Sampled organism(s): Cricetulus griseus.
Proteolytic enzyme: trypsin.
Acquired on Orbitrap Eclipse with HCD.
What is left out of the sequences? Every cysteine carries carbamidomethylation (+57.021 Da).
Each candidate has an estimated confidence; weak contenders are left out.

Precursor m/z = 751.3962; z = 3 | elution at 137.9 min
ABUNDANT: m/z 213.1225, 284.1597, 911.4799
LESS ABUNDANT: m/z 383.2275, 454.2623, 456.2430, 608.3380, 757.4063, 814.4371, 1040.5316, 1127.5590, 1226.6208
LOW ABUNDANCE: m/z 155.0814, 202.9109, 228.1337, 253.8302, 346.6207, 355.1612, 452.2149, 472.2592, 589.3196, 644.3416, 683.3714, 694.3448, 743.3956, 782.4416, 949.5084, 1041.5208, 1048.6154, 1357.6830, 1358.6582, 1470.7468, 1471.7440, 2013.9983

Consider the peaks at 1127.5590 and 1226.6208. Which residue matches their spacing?
gap=99.0618; residue=valine (V); residue mass=99.0684

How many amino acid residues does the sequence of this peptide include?
It contains 23 residues.

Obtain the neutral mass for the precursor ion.
(m/z − 1.00728) × 3 = 2251.167 Da.

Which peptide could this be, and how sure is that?
[Acetyl]-AVAVATAGVLMVSEPGPAEELAK
Match confidence: near certain
Alternatives: none in contention

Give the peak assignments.
155.0814 [int PG]; 213.1225 [b2]; 228.1337 [int AGV]; 284.1597 [b3]; 355.1612 [int GPAE]; 383.2275 [b4]; 452.2149 [int PGPAE]; 454.2623 [b5]; 456.2430 [y9^2]; 589.3196 [y5]; 608.3380 [b7-H2O]; 683.3714 [b8]; 757.4063 [y7]; 782.4416 [b9]; 814.4371 [y8]; 911.4799 [y9]; 1040.5316 [y10]; 1127.5590 [y11]; 1226.6208 [y12]; 1470.7468 [y14]; 1471.7440 [y14+i]

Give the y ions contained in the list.
y5, y7, y8, y9, y10, y11, y12 and y14.

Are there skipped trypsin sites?
No site was missed.

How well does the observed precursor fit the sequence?
m/z calculated: 751.3996. Resulting error: -4.5 ppm.

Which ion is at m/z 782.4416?
Peak at m/z 782.4416, assigned b9: the first 9 residues (AVAVATAGV), charge 1+.